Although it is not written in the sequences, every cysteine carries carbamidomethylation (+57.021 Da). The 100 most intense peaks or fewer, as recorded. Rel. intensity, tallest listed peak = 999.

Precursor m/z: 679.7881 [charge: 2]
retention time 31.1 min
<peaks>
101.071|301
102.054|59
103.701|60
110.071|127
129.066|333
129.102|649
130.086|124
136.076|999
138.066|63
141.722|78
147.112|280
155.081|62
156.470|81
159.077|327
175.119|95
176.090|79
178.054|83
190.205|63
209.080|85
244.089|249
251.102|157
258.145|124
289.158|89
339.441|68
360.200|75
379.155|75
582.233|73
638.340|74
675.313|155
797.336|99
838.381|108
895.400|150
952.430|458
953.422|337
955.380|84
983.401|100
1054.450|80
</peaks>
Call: GADYGGYNNSAGGR (prob. 0.99)
Chemical formula: C55H79N19O22; Calculated monoisotopic mass: 1357.5647 Da; Error: -2.2 ppm; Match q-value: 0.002; Observed mass: 1357.562 Da
Fragment ions: 136.076 immonium Y, 952.430 y10, 129.066 b2, 159.077 int. SA, 101.071 a2, 244.089 b3, 675.313 y7, 895.400 y9, 838.381 y8, 175.119 y1, 289.158 y3, 360.200 y4

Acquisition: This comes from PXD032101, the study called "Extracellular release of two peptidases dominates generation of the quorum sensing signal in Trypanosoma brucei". The sample originates from Trypanosoma brucei. Experimental condition: material: culture supernatant (released proteins); medium: Creek's Minimal Medium without serum; time: stumpy form; extract: acetone-precipitated protein, in-gel trypsin digest. Proteolysis: trypsin. Acquisition instrument: Q Exactive.